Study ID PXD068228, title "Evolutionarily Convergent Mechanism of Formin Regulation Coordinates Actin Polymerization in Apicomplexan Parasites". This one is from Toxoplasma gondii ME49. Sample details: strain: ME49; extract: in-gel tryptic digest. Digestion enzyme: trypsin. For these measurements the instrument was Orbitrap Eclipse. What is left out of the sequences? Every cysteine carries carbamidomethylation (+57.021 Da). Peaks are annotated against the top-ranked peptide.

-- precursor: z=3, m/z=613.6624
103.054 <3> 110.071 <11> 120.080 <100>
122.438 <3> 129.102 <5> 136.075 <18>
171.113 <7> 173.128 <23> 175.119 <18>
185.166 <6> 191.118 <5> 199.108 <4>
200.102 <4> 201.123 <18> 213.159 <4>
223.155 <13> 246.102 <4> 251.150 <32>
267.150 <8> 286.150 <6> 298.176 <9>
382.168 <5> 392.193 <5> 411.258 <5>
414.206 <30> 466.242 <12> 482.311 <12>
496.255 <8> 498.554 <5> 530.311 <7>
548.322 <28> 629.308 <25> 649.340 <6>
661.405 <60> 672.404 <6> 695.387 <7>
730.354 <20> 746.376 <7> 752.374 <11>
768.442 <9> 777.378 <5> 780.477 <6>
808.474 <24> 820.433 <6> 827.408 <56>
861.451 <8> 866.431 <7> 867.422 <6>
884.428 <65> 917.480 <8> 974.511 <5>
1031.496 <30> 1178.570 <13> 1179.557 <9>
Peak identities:
y1	175.119
y3	466.242
y4	629.308
y5	730.354
y6	827.408
y6²⁺	414.206
y7	884.428
y8	1031.496
y9	1178.570
b2	251.150
b5	548.322
b6	661.405
b7	808.474
y2-NH3	286.150
b5-H2O	530.311
a2	223.155
a7	780.477
int PT-CO	171.113
int SL-CO	173.128
int PT	199.108
int SL	201.123
int LPS	298.176
imm H	110.071
imm F	120.080
imm Y	136.075
Top candidate: HLPSLIFFGPTYYQR (prob. 0.90)
Formula: C90H127N21O21 | Calculated monoisotopic mass: 1837.9515 Da | Bond coverage: 10 of 14 | Source protein: DNA-directed RNA polymerase subunit beta (TGME49_258210, A0A125YPG6) | Residues whose order the peaks leave open: H1-L2, P3-L5, Y13-Q14